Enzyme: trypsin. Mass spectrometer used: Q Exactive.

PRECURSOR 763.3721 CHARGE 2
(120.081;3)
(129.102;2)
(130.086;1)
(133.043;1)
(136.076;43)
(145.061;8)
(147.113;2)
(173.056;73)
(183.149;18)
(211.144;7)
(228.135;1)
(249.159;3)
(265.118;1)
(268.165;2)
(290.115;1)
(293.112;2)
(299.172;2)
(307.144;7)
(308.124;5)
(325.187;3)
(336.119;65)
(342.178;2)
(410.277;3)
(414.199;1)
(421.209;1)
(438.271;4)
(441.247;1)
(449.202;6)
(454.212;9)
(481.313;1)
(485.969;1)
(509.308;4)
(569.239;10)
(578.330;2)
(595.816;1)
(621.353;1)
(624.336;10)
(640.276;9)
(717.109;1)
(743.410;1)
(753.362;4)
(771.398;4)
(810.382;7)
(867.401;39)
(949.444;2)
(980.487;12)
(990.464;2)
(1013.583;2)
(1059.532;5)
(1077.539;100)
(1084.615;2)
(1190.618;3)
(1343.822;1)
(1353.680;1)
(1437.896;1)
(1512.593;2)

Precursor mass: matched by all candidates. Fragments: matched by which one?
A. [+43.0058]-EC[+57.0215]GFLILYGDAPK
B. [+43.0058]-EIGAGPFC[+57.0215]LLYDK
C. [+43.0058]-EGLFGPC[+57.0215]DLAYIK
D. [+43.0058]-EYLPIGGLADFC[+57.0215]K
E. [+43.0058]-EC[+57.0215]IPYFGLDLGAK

(D)
Compare the matched b and y ions: 3 for A, 4 for B, 3 for C, 16 for D and 3 for E.

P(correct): 90%
Labelled peaks:
| m/z | ion |
|---|---|
| 147.113 | y1 |
| 307.144 | y2 |
| 454.212 | y3 |
| 569.239 | y4 |
| 640.276 | y5 |
| 753.362 | y6 |
| 810.382 | y7 |
| 867.401 | y8 |
| 980.487 | y9 |
| 1077.539 | y10 |
| 1190.618 | y11 |
| 595.816 | y11^2 |
| 1353.680 | y12 |
| 173.056 | b1 |
| 336.119 | b2 |
| 449.202 | b3 |
| 129.102 | y1-H2O |
| 130.086 | y1-NH3 |
| 290.115 | y2-NH3 |
| 1059.532 | y10-H2O |
| 145.061 | a1 |
| 308.124 | a2 |
| 421.209 | a3 |
| 183.149 | LP-CO internal |
| 211.144 | LP internal |
| 228.135 | IGG internal |
| 268.165 | PIG internal |
| 299.172 | GGLA internal |
| 325.187 | PIGG internal |
| 438.271 | PIGGL internal |
| 509.308 | PIGGLA internal |
| 120.081 | imm F |
| 133.043 | imm C(cam) |
| 136.076 | imm Y |